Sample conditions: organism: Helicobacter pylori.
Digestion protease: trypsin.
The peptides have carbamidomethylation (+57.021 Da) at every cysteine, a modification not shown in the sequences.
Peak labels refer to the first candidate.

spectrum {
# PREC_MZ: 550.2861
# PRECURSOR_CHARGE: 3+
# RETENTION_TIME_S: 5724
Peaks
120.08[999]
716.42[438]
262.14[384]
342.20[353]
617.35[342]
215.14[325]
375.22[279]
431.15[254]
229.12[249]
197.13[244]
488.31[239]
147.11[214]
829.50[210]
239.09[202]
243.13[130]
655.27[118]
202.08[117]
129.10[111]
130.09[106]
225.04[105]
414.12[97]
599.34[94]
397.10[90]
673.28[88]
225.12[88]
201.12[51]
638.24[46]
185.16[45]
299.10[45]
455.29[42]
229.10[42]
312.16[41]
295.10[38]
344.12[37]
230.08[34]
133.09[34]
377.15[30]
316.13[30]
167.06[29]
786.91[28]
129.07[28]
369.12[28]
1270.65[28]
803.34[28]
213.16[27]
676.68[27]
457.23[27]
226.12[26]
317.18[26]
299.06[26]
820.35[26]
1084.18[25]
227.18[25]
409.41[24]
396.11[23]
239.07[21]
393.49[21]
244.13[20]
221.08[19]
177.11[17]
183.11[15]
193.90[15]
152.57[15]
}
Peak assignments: 147.11 = y1 | 262.14 = y2 | 375.22 = y3 | 488.31 = y4 | 617.35 = y5 | 716.42 = y6 | 829.50 = y7 | 243.13 = b2 | 673.28 = b6 | 820.35 = b7 | 129.10 = y1-H2O | 130.09 = y1-NH3 | 244.13 = y2-H2O | 599.34 = y5-H2O | 225.12 = b2-H2O | 312.16 = b3-H2O | 655.27 = b6-H2O | 215.14 = a2 | 183.11 = int. IS-H2O | 185.16 = int. LV-CO | 201.12 = int. IS | 202.08 = int. SN | 213.16 = int. LV | 227.18 = int. IL | 229.12 = int. VE | 230.08 = int. ND | 316.13 = int. SNN | 342.20 = int. LVE | 344.12 = int. NND | 377.15 = int. NDF | 431.15 = int. SNND | 455.29 = int. LVEI | 120.08 = immonium F
Best candidate: EISNNDFLVEILDK
How sure: 99%
Other candidates: nothing close
Molecular formula: C73H117N17O26; Monoisotopic mass: 1647.8356 Da; Matched intensity: 80%; Backbone bonds with an ion: 9 of 13; Residues the ladder does not order: E1-I2, S3-D6